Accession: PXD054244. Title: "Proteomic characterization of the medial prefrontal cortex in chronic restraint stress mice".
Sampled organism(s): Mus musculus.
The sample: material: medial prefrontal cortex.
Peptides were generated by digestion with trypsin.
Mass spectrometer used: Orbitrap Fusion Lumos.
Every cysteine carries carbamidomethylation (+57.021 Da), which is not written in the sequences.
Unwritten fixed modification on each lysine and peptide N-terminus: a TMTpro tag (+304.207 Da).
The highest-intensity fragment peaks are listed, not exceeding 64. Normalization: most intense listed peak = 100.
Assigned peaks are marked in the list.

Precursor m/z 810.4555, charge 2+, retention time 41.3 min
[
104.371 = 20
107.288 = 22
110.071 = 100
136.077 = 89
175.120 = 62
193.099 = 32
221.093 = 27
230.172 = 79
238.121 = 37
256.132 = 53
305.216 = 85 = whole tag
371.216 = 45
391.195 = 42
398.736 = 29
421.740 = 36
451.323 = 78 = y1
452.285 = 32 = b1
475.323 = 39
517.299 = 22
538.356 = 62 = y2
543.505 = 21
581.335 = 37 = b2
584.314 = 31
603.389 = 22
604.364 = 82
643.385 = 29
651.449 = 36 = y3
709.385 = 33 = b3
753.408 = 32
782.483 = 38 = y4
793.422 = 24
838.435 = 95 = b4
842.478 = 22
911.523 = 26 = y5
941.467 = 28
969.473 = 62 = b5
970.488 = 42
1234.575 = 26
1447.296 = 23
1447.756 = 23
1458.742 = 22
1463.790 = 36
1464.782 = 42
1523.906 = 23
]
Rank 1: FEQEMLSK - 99%
Modified residues: only the fixed ones | Calculated mass: 1618.8886 Da | Source protein: STE20-like serine/threonine-protein kinase (Slk, O54988) | Position in protein: 861-868 | Measured neutral mass: 1618.896 Da | Order taken from the database: none